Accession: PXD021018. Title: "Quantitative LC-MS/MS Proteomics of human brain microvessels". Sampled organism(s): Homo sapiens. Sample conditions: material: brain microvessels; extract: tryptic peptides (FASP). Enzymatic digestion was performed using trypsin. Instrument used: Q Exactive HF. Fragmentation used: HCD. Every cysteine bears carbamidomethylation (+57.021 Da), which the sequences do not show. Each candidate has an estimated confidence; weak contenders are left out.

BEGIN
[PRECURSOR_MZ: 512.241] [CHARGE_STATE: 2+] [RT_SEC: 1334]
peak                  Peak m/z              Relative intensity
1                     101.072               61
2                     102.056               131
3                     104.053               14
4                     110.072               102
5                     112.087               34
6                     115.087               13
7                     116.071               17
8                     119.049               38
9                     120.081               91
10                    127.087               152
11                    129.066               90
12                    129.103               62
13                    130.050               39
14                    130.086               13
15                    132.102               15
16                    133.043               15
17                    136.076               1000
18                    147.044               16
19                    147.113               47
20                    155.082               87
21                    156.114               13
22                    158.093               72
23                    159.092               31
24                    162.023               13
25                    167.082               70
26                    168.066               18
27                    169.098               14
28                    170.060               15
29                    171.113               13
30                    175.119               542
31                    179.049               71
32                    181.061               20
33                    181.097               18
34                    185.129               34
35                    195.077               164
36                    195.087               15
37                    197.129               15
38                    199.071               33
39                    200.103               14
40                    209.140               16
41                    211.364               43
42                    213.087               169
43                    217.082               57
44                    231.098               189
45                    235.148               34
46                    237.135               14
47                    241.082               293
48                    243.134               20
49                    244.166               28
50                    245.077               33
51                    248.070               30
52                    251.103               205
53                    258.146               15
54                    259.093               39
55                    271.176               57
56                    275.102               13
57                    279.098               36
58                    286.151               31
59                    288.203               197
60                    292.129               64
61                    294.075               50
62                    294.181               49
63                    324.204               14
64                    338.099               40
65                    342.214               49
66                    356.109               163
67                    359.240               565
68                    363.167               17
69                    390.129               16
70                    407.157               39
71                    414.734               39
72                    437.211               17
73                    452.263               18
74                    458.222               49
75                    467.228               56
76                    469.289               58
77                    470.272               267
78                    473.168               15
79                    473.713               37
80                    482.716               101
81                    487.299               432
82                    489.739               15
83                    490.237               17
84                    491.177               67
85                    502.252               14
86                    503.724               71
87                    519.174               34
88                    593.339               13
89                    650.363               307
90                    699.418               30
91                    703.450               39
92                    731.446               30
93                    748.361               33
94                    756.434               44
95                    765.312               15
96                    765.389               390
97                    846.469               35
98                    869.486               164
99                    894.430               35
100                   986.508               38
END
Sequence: EEDYQALR
P(correct): 99%
Matched intensity: 67%; Cleavages seen: 7 of 7; Protein match: Clathrin heavy chain 1 (CLTC, Q00610); Species: Homo sapiens; Neutral mass: 1022.467 Da; Order not fixed by the main ion series: none
Fragment assignments:
imm. Q	101.072
a1	102.056
imm. R-NH3	112.087
imm. Y	136.076
y1-NH3	158.093
y1	175.119
internal AL	185.129
internal QA	200.103
internal ED-CO	217.082
a2	231.098
b2-H2O	241.082
internal ED	245.077
internal DY-CO	251.103
b2	259.093
y2-NH3	271.176
internal DY	279.098
y2	288.203
internal YQ	292.129
y3-NH3	342.214
b3-H2O	356.109
y3	359.240
internal YQA	363.167
internal DYQ	407.157
y4-H2O	469.289
y4-NH3	470.272
y4	487.299
p-NH3++	503.724
b4-H2O	519.174
y5	650.363
y6-NH3	748.361
y6	765.389
y7	894.430